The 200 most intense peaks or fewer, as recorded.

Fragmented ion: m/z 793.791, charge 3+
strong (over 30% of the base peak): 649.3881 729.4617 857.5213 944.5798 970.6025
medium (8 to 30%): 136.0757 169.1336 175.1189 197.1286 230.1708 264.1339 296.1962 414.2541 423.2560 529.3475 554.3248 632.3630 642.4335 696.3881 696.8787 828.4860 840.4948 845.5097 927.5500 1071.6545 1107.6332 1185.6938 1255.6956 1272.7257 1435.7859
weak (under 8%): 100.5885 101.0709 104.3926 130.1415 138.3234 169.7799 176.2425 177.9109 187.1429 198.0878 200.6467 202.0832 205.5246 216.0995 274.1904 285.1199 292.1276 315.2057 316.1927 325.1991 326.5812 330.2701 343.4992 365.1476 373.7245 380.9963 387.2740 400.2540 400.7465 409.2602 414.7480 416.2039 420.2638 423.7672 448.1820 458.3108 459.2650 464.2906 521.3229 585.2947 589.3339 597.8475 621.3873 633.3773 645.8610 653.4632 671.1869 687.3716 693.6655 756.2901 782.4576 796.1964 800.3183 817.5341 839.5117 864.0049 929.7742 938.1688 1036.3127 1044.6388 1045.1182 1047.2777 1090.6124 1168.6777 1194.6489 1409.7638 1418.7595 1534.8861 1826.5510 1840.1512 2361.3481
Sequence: QYK(tmt)PVVYSNTIQSLAAIVR - high, 99%
Modifications: a TMT 6/10/11-plex tag on K3
Chemical formula: C106[13C]4H180N27[15N]O30
Monoisotopic mass: 2378.3525 Da
Bond coverage: 17 of 18
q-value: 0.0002
Source protein: Guanine nucleotide-binding protein G(o) subunit alpha (Gnao1, P18872)
Location: 68-86
Organism: Mus musculus
Observed mass: 2378.351 Da
Residues whose order the peaks leave open: Q1-Y2
Peak identities:
175.1189	y1
274.1904	y2
387.2740	y3
458.3108	y4
529.3475	y5
642.4335	y6
729.4617	y7
857.5213	y8
970.6025	y9
1071.6545	y10
1185.6938	y11
1272.7257	y12
1435.7859	y13
1534.8861	y14
1044.6388	y17^2
292.1276	b2
649.3881	b3
325.1991	b3^2
373.7245	b4^2
845.5097	b5
423.2560	b5^2
944.5798	b6
1107.6332	b7
554.3248	b7^2
597.8475	b8^2
1409.7638	b10
839.5117	y8-H2O
840.4948	y8-NH3
420.2638	y8-H2O^2
1168.6777	y11-NH3
1255.6956	y12-NH3
1418.7595	y13-NH3
632.3630	b3-NH3
316.1927	b3-H2O^2
828.4860	b5-NH3
414.2541	b5-H2O^2
414.7480	b5-NH3^2
927.5500	b6-NH3
1090.6124	b7-NH3
589.3339	b8-NH3^2
645.8610	b9-H2O^2
696.3881	b10-H2O^2
696.8787	b10-NH3^2
101.0709	a1
264.1339	a2
621.3873	a3
169.1336	int. PV-CO
197.1286	int. PV
198.0878	int. NT-H2O
202.0832	int. SN
216.0995	int. NT
296.1962	int. PVV
365.1476	int. YSN
136.0757	imm Y
230.1708	whole tag
130.1415	reporter ion

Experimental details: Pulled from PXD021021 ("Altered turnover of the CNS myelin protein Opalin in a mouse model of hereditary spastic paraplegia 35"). Sample origin: Mus musculus. Sample conditions: material: brain myelin; mixed conditions: wild type and FA2H knockout at 6, 13 and 17 months. Proteins were cut into peptides with trypsin. Instrument for these spectra: LTQ Orbitrap Velos. Charge deconvolution was applied to those fragments whose charge was readable.